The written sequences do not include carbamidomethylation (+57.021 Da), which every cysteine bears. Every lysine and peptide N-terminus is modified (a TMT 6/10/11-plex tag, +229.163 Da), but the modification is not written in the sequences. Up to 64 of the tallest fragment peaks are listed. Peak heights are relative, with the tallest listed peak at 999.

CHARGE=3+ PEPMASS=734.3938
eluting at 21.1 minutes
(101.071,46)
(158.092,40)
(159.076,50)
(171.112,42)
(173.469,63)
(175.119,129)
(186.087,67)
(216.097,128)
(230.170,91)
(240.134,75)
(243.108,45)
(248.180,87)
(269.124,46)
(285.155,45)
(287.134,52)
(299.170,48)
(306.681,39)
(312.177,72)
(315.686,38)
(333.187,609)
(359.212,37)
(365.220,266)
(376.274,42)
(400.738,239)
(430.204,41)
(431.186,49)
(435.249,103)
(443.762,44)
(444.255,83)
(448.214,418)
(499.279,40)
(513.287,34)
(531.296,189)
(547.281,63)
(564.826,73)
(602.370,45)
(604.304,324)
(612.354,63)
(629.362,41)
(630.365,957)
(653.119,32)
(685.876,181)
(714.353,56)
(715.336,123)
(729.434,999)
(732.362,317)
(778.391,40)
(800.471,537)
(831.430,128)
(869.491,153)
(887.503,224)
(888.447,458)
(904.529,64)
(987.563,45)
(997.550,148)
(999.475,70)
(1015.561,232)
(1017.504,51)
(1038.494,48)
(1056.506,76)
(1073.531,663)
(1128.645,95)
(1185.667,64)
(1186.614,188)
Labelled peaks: 175.119 [y1 +R], 333.187 [y3 +GT], 448.214 [y4 +N(deam)], 547.281 [y5 +V], 604.304 [y6 +G], 732.362 [y7 +Q], 831.430 [y8 +V], 888.447 [y9 +G], 1073.531 [y11 +GQ], 1186.614 [y12 +L], 359.212 [b1 +E], 531.296 [b3 +AT], 630.365 [b4 +V], 729.434 [b5 +V], 800.471 [b6 +A], 887.503 [b7 +S], 1015.561 [b8 +Q], 1128.645 [b9 +L], 1185.667 [b10 +G], 158.092 [y1-17], 430.204 [y4-18], 431.186 [y4-17], 216.097 [y4-17^2], 714.353 [y7-18], 715.336 [y7-17], 999.475 [y10-17], 1056.506 [y11-17], 513.287 [b3-18], 612.354 [b4-18], 869.491 [b7-18], 997.550 [b8-18], 602.370 [a4], 987.563 [a8], 159.076 [internal AS], 171.112 [internal VA], 186.087 [internal GQ], 243.108 [internal GQG], 269.124 [internal ASQ-18], 285.155 [internal QGV], 287.134 [internal ASQ], 299.170 [internal QLG], 101.071 [immonium Q], 230.170 [whole tag]
Sequences that fit: {"EATVVASQLGQGVQGVN(deam)GTR": "99%"}
Elemental formula: C89[13C]4H158N27[15N]O33
Calculated monoisotopic mass: 2200.1651 Da
Error: -2.5 ppm
Taxon: Chaetomium thermophilum

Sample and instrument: Taxonomy: Thermochaetoides thermophila. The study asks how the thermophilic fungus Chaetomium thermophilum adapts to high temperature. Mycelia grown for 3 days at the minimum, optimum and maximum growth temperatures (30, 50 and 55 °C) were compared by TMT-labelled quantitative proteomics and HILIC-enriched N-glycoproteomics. Recorded for this sample: strain: CGMCC 3.17990; material: mycelium; medium: CCM medium; time: 3 days growth; temperature: 30, 50 and 55 °C mixed in one TMT set; fraction: 18. Digestion: trypsin. The spectra come from Q Exactive Plus, and fragmentation was by HCD.